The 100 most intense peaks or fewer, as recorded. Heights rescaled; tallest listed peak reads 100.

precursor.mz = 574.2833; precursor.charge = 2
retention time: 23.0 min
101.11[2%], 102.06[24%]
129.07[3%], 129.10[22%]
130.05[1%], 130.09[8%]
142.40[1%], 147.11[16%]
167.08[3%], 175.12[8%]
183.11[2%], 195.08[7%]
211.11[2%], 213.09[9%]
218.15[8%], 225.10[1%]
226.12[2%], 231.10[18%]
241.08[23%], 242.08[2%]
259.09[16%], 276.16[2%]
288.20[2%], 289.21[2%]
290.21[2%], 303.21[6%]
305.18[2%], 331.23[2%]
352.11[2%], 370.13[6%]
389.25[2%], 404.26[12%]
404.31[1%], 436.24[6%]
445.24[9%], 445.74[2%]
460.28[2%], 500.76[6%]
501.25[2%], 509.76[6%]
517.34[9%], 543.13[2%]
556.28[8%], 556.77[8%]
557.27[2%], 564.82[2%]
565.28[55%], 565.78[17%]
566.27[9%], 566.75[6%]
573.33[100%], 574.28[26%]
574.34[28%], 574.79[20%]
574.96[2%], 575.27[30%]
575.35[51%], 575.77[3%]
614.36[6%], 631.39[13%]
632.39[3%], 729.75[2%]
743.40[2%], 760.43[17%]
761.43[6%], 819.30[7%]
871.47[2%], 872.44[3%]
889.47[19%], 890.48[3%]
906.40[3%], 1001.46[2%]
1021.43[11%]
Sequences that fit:
#1 EEEENLTRK (confidence 0.99)
Chemical formula: C46H78N14O20
Theoretical neutral mass: 1146.5517 Da
Precursor mass error: +0.3 ppm
Intensity explained: 48%
Protein match: Cx9C motif-containing protein 4 (CMC4, P56277)
Protein positions: 56-64
Measured neutral mass: 1146.552 Da
Residues whose order the peaks leave open: none
Interpreted peaks: imm K (101.11) | a1 (102.06) | y1-18 (129.10) | y1-17 (130.09) | y1 (147.11) | a2 (231.10) | b2-18 (241.08) | b2-18 isotope (242.08) | b2 (259.09) | y2 (303.21) | b3-18 (370.13) | y3 (404.26) | y7-18^2+ (436.24) | y7^2+ (445.24) | y8-18^2+ (500.76) | y8-17^2+ (501.25) | y8^2+ (509.76) | y4 (517.34) | precursor-18^2+ (565.28) | precursor-18^2+ isotope (565.78) | precursor-18^2+ 2nd isotope (566.27) | y5-17 (614.36) | y5 (631.39) | y5 isotope (632.39) | y6-17 (743.40) | y6 (760.43) | y6 isotope (761.43) | y7-18 (871.47) | y7-17 (872.44) | y7 (889.47) | y7 isotope (890.48) | b8 (1001.46)

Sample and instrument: Derived from Homo sapiens. Conditions of this sample: material: cell line; strain: TOV112DR. Protein digestion was performed with trypsin. Note that fragmentation was by HCD.